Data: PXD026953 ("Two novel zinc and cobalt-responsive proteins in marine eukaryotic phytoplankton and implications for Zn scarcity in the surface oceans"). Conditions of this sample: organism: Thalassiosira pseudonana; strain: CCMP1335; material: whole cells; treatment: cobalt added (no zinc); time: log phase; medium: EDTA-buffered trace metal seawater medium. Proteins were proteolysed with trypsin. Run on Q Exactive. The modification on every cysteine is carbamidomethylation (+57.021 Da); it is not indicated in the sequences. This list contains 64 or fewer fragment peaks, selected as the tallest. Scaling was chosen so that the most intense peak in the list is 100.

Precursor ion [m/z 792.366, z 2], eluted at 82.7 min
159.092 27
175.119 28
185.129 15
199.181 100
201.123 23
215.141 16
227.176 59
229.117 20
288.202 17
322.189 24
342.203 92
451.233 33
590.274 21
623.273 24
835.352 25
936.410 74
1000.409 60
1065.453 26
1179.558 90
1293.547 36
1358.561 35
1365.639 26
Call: LLDLETM(ox)EGDEFR
Posterior probability: 99%
Also possible: none close
PTMs: oxidation on M7; Elemental formula: C67H106N16O26S; Calculated mass: 1582.7185 Da; Bonds covered: 7 of 12; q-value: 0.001; Source protein: ATP-dependent zinc metalloprotease FtsH (ftsH, A0A8F0WFV0); Protein positions: 643-655; Observed mass: 1582.717 Da; Order taken from the database: L4-E5, T6-E8, G9-D10
Assigned peaks: 175.119 [y1], 199.181 [a2], 201.123 [int LD-CO], 227.176 [b2], 229.117 [int LD], 322.189 [y2], 342.203 [b3], 451.233 [y3], 623.273 [y5], 936.410 [y8-CH4SO], 1000.409 [y8], 1065.453 [y9-CH4SO]